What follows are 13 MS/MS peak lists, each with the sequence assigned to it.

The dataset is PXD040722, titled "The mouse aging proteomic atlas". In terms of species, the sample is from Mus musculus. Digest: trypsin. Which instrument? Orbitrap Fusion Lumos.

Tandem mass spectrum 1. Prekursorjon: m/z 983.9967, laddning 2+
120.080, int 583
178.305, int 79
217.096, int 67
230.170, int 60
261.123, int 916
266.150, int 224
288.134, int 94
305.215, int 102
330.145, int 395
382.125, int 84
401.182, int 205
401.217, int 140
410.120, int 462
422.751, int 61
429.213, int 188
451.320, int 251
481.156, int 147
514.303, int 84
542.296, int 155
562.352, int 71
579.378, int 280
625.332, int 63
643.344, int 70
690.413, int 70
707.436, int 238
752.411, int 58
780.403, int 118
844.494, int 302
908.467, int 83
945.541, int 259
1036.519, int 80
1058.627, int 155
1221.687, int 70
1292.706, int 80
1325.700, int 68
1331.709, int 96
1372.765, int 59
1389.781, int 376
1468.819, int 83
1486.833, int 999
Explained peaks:
451.320 y1
579.378 y2
707.436 y3
844.494 y4
945.541 y5
1058.627 y6
1221.687 y7
1389.781 y9
1486.833 y10
261.123 b2
410.120 b3
481.156 b4
562.352 y2-17
690.413 y3-17
1372.765 y9-17
1468.819 y10-18
382.125 a3
266.150 int(APP)
429.213 int(PPAY)
542.296 int(PPAYL)
643.344 int(PPAYLT)
120.080 immonium F
305.215 intact tag
Rank 1: [+42.0106]-AFC[+45.9877]APPAYLTHQQK[+304.2071]
ID confidence: very likely
Could also be: none in contention
Source protein: NADH dehydrogenase [ubiquinone] 1 beta subcomplex subunit 9 (Ndufb9, Q9CQJ8)
Observed mass: 1965.979 Da

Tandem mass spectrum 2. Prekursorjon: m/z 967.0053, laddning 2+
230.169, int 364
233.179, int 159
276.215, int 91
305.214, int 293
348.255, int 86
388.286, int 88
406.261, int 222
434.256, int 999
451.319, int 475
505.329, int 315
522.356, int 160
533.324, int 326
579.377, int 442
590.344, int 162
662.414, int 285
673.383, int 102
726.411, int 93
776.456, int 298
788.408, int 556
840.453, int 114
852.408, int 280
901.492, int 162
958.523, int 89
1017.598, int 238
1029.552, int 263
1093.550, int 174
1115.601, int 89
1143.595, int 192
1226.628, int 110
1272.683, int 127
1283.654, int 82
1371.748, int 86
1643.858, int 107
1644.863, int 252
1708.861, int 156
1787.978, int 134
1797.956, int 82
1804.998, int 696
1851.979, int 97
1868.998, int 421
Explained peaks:
451.319 y1
522.356 y2
579.377 y3
726.411 y4
840.453 y5
434.256 b1
533.324 b2
590.344 b3
852.408 b5
1093.550 b7
662.414 y4-64
776.456 y5-64
1017.598 y7-64
673.383 b4-64
788.408 b5-64
901.492 b6-64
1029.552 b7-64
1143.595 b8-64
406.261 a1
505.329 a2
305.214 intact tag
Rank 1: [TMTpro]-EVGM[Oxidation]DLQNM[Oxidation]GAK[TMTpro]
ID confidence: near certain
Could also be: none in contention
Intensity explained: 65%
Source protein: Hydroxyacid-oxoacid transhydrogenase, mitochondrial (Adhfe1, Q8R0N6)
Observed mass: 1931.996 Da
Stretches of unproven order: M4-D5, L6-Q7

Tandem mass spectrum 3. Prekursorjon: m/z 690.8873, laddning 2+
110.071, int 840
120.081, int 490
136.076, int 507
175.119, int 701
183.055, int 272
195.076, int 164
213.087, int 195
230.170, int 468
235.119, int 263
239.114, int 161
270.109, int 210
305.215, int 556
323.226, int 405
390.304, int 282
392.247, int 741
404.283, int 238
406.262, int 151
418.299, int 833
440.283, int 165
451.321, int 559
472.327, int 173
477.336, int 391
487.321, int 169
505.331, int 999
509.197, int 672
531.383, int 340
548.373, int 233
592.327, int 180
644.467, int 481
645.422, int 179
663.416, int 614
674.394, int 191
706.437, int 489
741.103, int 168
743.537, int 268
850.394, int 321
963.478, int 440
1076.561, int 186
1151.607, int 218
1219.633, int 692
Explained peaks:
175.119 y1
509.197 y4
850.394 y7
963.478 y8
418.299 b1
531.383 b2
644.467 b3
743.537 b4
390.304 a1
305.215 intact tag
Rank 1: [+304.2071]-LIIVEGC[+45.9877]QR
ID confidence: very likely
Could also be: none in contention
Observed mass: 1379.760 Da

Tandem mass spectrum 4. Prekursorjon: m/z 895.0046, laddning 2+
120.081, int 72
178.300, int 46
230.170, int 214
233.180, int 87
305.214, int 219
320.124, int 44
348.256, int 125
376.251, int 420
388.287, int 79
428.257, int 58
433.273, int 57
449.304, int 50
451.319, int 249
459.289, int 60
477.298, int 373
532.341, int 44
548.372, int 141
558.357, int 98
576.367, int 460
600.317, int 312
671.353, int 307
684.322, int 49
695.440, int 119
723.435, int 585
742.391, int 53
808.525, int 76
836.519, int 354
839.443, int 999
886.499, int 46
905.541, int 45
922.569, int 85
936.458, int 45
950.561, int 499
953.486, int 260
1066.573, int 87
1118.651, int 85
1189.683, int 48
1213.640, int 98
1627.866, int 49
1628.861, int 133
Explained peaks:
451.319 y1
600.317 y2
671.353 y3
742.391 y4
839.443 y5
953.486 y6
1066.573 y7
1213.640 y8
376.251 b1
477.298 b2
576.367 b3
723.435 b4
836.519 b5
950.561 b6
1118.651 b8
1189.683 b9
936.458 y6-17
459.289 b2-18
558.357 b3-18
348.256 a1
449.304 a2
548.372 a3
695.440 a4
808.525 a5
922.569 a6
120.081 immonium F
305.214 intact tag
Rank 1: [+304.2071]-ATVFLNPAAC[+45.9877]K[+304.2071]
ID confidence: very likely
Could also be: none in contention
Source protein: Acylglycerol kinase, mitochondrial (Agk, Q9ESW4)
Observed mass: 1787.995 Da

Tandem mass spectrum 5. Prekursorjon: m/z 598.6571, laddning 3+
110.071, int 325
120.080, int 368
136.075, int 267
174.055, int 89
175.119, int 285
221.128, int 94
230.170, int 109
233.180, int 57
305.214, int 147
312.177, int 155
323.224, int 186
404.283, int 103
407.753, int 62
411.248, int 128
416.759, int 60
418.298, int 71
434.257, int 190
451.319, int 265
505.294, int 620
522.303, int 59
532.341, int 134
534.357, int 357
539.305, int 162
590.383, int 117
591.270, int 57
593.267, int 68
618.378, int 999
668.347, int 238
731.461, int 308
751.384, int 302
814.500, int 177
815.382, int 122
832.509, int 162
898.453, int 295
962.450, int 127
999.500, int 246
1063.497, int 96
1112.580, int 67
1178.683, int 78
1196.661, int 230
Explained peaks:
175.119 y1
312.177 y2
411.248 y3
539.305 y4
668.347 y5
815.382 y6
962.450 y7
1063.497 y8
434.257 b1
505.294 b2
618.378 b3
731.461 b4
832.509 b5
751.384 y6-64
898.453 y7-64
999.500 y8-64
1112.580 y9-64
814.500 b5-18
590.383 a3
110.071 immonium H
120.080 immonium F
305.214 intact tag
Rank 1: [TMTpro]-EALLTFM[Oxidation]EQVHR
ID confidence: near certain
Could also be: none in contention
Intensity explained: 71%
Source protein: Adipocyte enhancer-binding protein 1 (Aebp1, Q640N1)
Observed mass: 1792.949 Da
Stretches of unproven order: none

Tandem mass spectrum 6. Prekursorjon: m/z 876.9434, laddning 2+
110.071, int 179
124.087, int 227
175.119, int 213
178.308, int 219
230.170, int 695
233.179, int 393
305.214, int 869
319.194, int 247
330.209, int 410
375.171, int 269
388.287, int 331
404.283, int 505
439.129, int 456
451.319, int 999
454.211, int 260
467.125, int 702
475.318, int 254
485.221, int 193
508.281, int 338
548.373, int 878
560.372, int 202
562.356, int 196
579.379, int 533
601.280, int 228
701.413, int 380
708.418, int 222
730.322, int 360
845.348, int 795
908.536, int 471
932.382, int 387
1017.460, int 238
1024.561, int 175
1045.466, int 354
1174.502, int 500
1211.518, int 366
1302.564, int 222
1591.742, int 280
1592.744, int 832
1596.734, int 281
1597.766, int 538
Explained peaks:
451.319 y1
579.379 y2
708.418 y3
908.536 y5
454.211 b1
601.280 b2
730.322 b3
845.348 b4
932.382 b5
1045.466 b6
1174.502 b7
1302.564 b8
562.356 y2-17
305.214 intact tag
Rank 1: [+304.2071]-C[+45.9877]FEDSLEQK[+304.2071]
ID confidence: very likely
Could also be: none in contention
Source protein: Reticulon-4 (Rtn4, Q99P72)
Observed mass: 1751.872 Da

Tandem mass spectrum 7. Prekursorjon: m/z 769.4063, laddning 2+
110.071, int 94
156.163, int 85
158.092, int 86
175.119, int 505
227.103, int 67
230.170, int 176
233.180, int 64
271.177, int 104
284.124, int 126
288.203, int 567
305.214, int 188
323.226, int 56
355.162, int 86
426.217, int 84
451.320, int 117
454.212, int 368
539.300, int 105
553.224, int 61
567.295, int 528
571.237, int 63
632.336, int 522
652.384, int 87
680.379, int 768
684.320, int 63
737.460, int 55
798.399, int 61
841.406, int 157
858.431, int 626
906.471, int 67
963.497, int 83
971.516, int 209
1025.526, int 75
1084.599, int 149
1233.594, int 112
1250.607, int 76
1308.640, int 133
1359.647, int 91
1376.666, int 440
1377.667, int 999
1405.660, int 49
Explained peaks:
175.119 y1
288.203 y2
632.336 y6
858.431 y8
971.516 y9
1084.599 y10
454.212 b1
567.295 b2
680.379 b3
906.471 b5
963.497 b6
1250.607 b9
158.092 y1-17
271.177 y2-17
841.406 y8-17
426.217 a1
539.300 a2
652.384 a3
227.103 int(PE)
284.124 int(PEG)
355.162 int(PEGA)
571.237 int(PEGASE)
305.214 intact tag
Rank 1: [+304.2071]-C[+45.9877]LLPEGASELR
ID confidence: very likely
Could also be: none in contention
Source protein: Aminopeptidase B (Rnpep, Q8VCT3)
Observed mass: 1536.798 Da

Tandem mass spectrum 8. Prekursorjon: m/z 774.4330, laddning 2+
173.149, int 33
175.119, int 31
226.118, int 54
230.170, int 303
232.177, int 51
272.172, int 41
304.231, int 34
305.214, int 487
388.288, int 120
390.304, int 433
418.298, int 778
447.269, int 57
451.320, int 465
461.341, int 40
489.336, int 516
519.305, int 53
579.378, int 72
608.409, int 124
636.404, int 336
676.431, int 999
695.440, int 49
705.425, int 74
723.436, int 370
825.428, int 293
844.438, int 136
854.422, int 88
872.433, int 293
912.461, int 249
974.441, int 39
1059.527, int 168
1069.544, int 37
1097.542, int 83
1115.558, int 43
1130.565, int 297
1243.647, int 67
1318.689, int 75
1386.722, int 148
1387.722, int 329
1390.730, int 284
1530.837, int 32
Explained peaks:
451.320 y1
579.378 y2
676.431 y3
825.428 y4
912.461 y5
1059.527 y6
1130.565 y7
418.298 b1
489.336 b2
636.404 b3
723.436 b4
872.433 b5
1097.542 b7
705.425 b4-18
854.422 b5-18
390.304 a1
461.341 a2
608.409 a3
695.440 a4
844.438 a5
1069.544 a7
226.118 int(PQ)
305.214 intact tag
Rank 1: [+304.2071]-IAFSC[+45.9877]PQK[+304.2071]
ID confidence: very likely
Could also be: none in contention
Source protein: Glyoxalase domain-containing protein 4 (Glod4, Q9CPV4)
Observed mass: 1546.851 Da

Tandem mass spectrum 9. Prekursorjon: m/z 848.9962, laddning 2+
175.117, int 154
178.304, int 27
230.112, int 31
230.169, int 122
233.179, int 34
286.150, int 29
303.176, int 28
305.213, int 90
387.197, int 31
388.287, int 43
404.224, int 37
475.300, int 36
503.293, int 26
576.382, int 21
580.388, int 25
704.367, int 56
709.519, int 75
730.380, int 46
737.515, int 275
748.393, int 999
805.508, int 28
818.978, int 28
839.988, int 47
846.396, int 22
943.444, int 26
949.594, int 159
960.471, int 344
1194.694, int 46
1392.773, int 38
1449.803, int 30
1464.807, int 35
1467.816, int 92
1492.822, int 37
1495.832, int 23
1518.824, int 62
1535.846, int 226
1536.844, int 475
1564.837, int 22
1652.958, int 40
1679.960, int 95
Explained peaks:
175.117 y1
303.176 y2
404.224 y3
503.293 y4
748.393 y7
960.471 y9
737.515 b1
949.594 b3
1194.694 b6
286.150 y2-17
387.197 y3-17
730.380 y7-18
846.396 y8-17
943.444 y9-17
709.519 a1
839.988 precursor-18(2+)
230.112 int(TQ)
305.213 intact tag
Rank 1: [TMTpro]-K[TMTpro]PDGSTVTQR
ID confidence: near certain
Could also be: none in contention
Intensity explained: 61%
Source protein: Pyridoxal kinase (Pdxk, Q8K183)
Observed mass: 1695.978 Da
Stretches of unproven order: P2-D3, G4-T6

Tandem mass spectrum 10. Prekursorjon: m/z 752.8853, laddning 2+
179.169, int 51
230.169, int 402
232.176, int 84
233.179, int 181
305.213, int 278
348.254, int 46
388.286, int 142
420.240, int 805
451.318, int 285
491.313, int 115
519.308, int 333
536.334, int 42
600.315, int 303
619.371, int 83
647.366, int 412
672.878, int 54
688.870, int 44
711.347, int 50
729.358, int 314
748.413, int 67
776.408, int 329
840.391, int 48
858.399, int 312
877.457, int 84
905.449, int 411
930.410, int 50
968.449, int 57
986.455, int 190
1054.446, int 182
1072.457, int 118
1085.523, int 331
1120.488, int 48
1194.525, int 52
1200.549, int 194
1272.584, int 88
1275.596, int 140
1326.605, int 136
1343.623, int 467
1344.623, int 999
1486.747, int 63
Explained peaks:
451.318 y1
600.315 y2
729.358 y3
858.399 y4
986.455 y5
1085.523 y6
420.240 b1
519.308 b2
647.366 b3
776.408 b4
905.449 b5
1054.446 b6
711.347 y3-18
840.391 y4-18
968.449 y5-18
491.313 a2
619.371 a3
748.413 a4
877.457 a5
305.213 intact tag
Rank 1: [+304.2071]-DVQEEC[+45.9877]K[+304.2071]
ID confidence: very likely
Could also be: none in contention
Source protein: Oxaloacetate tautomerase FAHD1, mitochondrial (Fahd1, Q8R0F8)
Observed mass: 1503.756 Da

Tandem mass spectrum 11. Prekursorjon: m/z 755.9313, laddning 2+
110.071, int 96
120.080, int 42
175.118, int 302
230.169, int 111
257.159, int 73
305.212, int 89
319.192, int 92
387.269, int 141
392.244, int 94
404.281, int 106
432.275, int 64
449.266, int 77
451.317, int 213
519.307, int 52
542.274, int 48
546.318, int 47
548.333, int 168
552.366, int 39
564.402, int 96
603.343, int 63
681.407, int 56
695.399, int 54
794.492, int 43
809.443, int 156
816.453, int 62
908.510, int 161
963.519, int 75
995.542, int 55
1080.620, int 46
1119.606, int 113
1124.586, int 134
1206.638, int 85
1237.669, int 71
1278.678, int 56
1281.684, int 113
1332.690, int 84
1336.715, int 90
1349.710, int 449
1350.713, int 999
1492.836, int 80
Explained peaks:
175.118 y1
387.269 y3
603.343 y5
816.453 y7
963.519 y8
1119.606 y10
392.244 b1
449.266 b2
548.333 b3
695.399 b4
809.443 b5
908.510 b6
995.542 b7
1124.586 b8
1237.669 b9
257.159 y2-17
120.080 immonium F
305.212 intact tag
Rank 1: [TMTpro]-SGVFNVSELVR
ID confidence: near certain
Could also be: none in contention
Intensity explained: 39%
Observed mass: 1509.848 Da
Stretches of unproven order: none

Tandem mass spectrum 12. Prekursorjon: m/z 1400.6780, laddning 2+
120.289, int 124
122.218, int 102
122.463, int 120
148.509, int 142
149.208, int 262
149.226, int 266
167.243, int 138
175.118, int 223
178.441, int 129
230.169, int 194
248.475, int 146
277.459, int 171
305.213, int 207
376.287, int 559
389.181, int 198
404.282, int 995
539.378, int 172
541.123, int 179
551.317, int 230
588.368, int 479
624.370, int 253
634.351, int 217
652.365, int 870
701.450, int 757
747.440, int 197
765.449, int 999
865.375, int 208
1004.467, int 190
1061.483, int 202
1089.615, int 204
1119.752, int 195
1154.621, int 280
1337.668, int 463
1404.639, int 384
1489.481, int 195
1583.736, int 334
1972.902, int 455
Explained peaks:
175.118 y1
1061.483 y10
404.282 b1
551.317 b2
652.365 b3
765.449 b4
1583.736 y16-64
588.368 b3-64
634.351 b3-18
701.450 b4-64
747.440 b4-18
376.287 a1
624.370 a3
389.181 int(PYQ)
305.213 intact tag
Rank 1: [+304.2071]-VM[+15.9949]TIPYQPM[+15.9949]PASSPVIC[+45.9877]AGGQDR
ID confidence: very likely
Could also be: none in contention
Source protein: Poly(rC)-binding protein 1 (Pcbp1, P60335)
Observed mass: 2799.341 Da

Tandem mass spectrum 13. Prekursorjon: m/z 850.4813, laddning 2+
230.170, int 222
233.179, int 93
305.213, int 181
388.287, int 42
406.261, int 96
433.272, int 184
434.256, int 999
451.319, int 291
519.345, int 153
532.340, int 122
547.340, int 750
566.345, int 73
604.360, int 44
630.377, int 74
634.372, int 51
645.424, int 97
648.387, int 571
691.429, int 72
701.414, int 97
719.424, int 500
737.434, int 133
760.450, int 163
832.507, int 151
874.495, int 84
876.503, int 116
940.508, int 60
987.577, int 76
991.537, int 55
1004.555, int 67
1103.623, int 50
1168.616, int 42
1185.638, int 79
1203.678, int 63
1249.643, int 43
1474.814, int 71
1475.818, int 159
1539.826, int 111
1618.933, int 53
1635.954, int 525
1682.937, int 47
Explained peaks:
451.319 y1
566.345 y2
940.508 y5
1168.616 y7
433.272 b1
532.340 b2
645.424 b3
760.450 b4
874.495 b5
987.577 b6
1249.643 b8
876.503 y5-64
991.537 y6-64
1185.638 b8-64
305.213 intact tag
Rank 1: [TMTpro]-QVLDNLM[Oxidation]DK[TMTpro]
ID confidence: near certain
Could also be: none in contention
Intensity explained: 24%
Source protein: Ras association (RalGDS/AF-6) and pleckstrin homology domains 1 (Raph1, F2Z3U3)
Observed mass: 1698.948 Da
Stretches of unproven order: none